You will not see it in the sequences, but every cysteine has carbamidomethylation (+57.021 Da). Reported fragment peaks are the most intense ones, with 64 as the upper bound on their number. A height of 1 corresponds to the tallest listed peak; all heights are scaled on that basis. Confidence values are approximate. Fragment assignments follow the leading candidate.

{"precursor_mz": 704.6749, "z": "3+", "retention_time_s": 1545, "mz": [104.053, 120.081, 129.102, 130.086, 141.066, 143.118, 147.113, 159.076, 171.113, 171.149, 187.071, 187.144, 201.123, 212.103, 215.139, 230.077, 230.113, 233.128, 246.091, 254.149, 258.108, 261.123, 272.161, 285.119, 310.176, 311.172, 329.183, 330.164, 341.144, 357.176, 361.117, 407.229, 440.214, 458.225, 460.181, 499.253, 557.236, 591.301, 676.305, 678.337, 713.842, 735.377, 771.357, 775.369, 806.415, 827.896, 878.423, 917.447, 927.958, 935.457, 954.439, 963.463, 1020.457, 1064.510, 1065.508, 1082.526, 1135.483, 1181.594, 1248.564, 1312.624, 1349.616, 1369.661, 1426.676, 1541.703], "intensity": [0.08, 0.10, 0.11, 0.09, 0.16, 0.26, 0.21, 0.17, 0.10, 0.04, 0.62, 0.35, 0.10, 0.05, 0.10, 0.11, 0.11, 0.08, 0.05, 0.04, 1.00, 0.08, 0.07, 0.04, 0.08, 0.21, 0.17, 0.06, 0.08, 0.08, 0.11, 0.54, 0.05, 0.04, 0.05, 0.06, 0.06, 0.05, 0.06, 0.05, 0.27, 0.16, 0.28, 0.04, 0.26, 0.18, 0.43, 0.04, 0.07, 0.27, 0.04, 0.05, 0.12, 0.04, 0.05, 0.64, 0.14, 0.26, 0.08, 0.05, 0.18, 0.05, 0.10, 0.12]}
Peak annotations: 147.113 y1 +K, 310.176 y2 +Y, 407.229 y3 +P, 735.377 y6 +GRD, 806.415 y7 +A, 935.457 y8 +E, 1082.526 y9 +F, 1181.594 y10 +V, 591.301 y10^2, 1312.624 y11 +M, 1369.661 y12 +G, 1426.676 y13 +G, 713.842 y13^2, 1541.703 y14 +D, 771.357 y14^2, 827.896 y15^2 +L, 878.423 y16^2 +T, 927.958 y17^2 +V, 187.071 b2 +AD, 258.108 b3 +A, 357.176 b4 +V, 458.225 b5 +T, 129.102 y1-H2O, 130.086 y1-NH3, 917.447 y8-H2O, 1064.510 y9-H2O, 1065.508 y9-NH3, 440.214 b5-H2O, 159.076 a2, 230.113 a3, 329.183 a4, 143.118 int AV-CO, 171.113 int AV, 187.144 int TL-CO, 201.123 int VT, 215.139 int TL, 230.077 int DGG, 233.128 int PY-CO, 246.091 int GGM, 254.149 int AVT-H2O, 261.123 int PY, 272.161 int AVT, 330.164 int TLD, 361.117 int DGGM, 104.053 imm. M, 120.081 imm. F
Peptide candidates: {"ADAVTLDGGMVFEAGRDPYK": "99%"}
Chemical formula: C92H142N24O31S
Theoretical neutral mass: 2110.9994 Da
Backbone bonds with an ion: 16 of 19
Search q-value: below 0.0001
Measured neutral mass: 2111.003 Da
Order not fixed by the main ion series: A1-D2, G15-D17

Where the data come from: The protease used was trypsin. Mass spectrometer: Orbitrap Exploris 480.